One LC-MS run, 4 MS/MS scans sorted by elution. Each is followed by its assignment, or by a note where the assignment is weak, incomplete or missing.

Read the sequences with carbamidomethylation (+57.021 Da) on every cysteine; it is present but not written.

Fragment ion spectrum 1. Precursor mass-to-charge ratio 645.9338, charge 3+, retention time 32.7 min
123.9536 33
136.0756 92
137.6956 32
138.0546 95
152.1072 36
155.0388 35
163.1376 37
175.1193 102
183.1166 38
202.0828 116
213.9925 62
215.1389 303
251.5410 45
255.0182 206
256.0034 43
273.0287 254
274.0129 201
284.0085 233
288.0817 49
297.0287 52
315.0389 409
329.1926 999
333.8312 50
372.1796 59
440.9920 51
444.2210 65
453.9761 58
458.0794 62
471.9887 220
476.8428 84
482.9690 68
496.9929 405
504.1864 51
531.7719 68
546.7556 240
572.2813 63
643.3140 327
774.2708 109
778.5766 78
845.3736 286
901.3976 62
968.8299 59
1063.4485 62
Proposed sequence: LEEDDGDVAM[Oxidation]SDAQDGPR (prob. 99%)
Matched intensity: 40%
Bond coverage: 9 of 17
Marked peaks: [(175.1193, "y1"), (329.1926, "y3"), (444.2210, "y4"), (572.2813, "y5"), (643.3140, "y6"), (845.3736, "y8"), (1063.4485, "y10"), (372.1796, "b3"), (774.2708, "b7"), (215.1389, "a2"), (288.0817, "internal DDG")]

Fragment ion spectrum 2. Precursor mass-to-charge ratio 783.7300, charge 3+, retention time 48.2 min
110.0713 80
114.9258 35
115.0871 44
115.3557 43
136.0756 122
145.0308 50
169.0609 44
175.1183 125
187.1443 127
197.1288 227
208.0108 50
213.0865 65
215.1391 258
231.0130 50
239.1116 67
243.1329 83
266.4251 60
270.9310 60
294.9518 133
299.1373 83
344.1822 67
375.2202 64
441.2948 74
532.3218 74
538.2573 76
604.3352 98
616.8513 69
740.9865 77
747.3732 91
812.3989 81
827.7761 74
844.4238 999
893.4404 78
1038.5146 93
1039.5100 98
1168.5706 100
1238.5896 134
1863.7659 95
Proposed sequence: LTLEQGQ[Deamidated]QLVAEGHPGASQASAR (prob. 30%) / LTLEQGQQ[Deamidated]LVAEGHPGASQASAR (prob. 30%) / LTLEQ[Deamidated]GQQLVAEGHPGASQASAR (prob. 25%) / LTLEQGQQLVAEGHPGASQASAR picked at isotope +1 (prob. 5%)
Marked peaks (best match): [(175.1183, "y1"), (747.3732, "y8"), (844.4238, "y9"), (1038.5146, "y11"), (1238.5896, "y13"), (215.1391, "b2"), (197.1288, "b2-H2O"), (187.1443, "a2"), (243.1329, "internal LE"), (344.1822, "internal TLE"), (110.0713, "immonium H"), (1039.5100, "y11 13C")]

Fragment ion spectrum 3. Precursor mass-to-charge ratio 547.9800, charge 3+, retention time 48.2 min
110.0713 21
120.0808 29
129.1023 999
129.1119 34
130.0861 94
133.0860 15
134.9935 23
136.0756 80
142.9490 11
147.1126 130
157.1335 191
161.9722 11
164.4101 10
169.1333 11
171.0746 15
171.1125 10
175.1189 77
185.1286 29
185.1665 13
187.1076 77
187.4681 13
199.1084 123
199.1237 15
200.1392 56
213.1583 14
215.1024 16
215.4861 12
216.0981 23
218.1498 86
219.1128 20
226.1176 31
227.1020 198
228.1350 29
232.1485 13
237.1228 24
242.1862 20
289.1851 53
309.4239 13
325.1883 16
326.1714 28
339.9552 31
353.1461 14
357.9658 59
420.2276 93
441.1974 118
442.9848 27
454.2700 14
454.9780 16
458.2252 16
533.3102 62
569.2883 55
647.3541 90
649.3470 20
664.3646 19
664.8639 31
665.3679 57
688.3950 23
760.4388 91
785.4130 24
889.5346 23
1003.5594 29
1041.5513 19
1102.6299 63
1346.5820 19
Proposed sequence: ALKPEVDKLNIMAAK picked at isotope +1 (prob. 90%)
Matched intensity: 64%
Bond coverage: 11 of 14
Marked peaks: [(147.1126, "y1"), (218.1498, "y2"), (289.1851, "y3"), (420.2276, "y4"), (533.3102, "y5"), (647.3541, "y6"), (760.4388, "y7"), (1003.5594, "y9"), (1102.6299, "y10"), (664.8639, "y12^2"), (185.1286, "b2"), (129.1023, "y1-H2O"), (130.0861, "y1-NH3"), (200.1392, "y2-H2O"), (157.1335, "a2"), (326.1714, "internal PEV"), (441.1974, "internal PEVD"), (569.2883, "internal PEVDK"), (665.3679, "y12^2 13C")]

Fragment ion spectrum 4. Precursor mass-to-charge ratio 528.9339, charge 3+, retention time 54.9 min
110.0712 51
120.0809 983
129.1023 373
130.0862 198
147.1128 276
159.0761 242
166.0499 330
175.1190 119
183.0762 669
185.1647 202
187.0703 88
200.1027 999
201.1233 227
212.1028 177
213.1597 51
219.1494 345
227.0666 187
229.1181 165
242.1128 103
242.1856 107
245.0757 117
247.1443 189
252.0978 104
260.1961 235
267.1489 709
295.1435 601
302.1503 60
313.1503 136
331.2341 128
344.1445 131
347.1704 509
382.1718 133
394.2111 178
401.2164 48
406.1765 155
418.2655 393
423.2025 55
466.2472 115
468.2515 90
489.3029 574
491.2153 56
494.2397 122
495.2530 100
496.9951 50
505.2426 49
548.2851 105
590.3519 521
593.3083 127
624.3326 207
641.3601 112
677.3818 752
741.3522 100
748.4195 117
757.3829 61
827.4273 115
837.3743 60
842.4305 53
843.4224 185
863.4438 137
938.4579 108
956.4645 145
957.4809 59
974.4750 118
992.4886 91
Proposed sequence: AQFFVEDASTASALK (prob. 99%)
Matched intensity: 78%
Bond coverage: 14 of 14
Marked peaks: [(147.1128, "y1"), (260.1961, "y2"), (331.2341, "y3"), (418.2655, "y4"), (489.3029, "y5"), (590.3519, "y6"), (677.3818, "y7"), (748.4195, "y8"), (863.4438, "y9"), (992.4886, "y10"), (757.3829, "y14^2"), (200.1027, "b2"), (347.1704, "b3"), (494.2397, "b4"), (593.3083, "b5"), (837.3743, "b7"), (129.1023, "y1-H2O"), (130.0862, "y1-NH3"), (242.1856, "y2-H2O"), (201.1233, "y4-NH3^2"), (974.4750, "y10-H2O"), (183.0762, "b2-NH3"), (466.2472, "a4"), (159.0761, "internal AS"), (187.0703, "internal DA"), (219.1494, "internal FV-CO"), (227.0666, "internal ED-H2O"), (229.1181, "internal VE"), (245.0757, "internal ED"), (247.1443, "internal FV"), (267.1489, "internal FF-CO"), (295.1435, "internal FF"), (344.1445, "internal VED"), (394.2111, "internal FFV"), (423.2025, "internal QFF"), (491.2153, "internal FVED"), (120.0809, "immonium F")]

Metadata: Taxonomy: Homo sapiens. Protease for the digest: trypsin. Spectra were acquired by HCD fragmentation.